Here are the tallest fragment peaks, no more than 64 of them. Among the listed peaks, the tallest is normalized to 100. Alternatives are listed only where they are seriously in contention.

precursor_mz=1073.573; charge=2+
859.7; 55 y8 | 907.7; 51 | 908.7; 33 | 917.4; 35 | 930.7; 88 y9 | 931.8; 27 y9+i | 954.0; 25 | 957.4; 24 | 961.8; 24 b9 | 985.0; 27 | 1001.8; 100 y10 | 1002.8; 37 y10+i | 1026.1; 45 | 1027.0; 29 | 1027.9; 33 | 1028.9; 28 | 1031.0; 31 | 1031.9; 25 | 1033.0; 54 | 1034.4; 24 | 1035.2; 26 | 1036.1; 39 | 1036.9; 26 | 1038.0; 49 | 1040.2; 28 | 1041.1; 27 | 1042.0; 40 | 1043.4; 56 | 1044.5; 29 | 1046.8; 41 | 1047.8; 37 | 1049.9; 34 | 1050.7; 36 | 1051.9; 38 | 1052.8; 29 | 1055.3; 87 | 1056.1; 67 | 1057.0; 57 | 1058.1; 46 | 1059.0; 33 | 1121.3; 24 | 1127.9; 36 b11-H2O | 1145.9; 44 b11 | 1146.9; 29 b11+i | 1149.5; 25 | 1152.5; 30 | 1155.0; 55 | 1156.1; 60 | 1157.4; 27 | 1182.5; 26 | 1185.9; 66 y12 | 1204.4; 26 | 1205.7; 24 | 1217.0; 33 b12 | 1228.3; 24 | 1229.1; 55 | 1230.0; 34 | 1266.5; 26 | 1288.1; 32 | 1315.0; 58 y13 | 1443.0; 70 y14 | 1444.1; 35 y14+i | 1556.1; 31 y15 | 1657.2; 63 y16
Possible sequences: {"YGGLVTIQEIAAANGVVDLDK": "strong"}
Intensity explained: 31%
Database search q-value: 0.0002
Protein match: LysM domain-containing protein (SELMODRAFT_65369, D8R9D0)
Taxon: Selaginella moellendorffii
Precursor neutral mass: 2145.131 Da

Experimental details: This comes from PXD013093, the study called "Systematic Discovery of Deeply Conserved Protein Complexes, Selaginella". Sample: Selaginella moellendorffii. The peptides result from digestion with trypsin. The instrument was Orbitrap Fusion Lumos. Fragment tolerance: 0.5 m/z.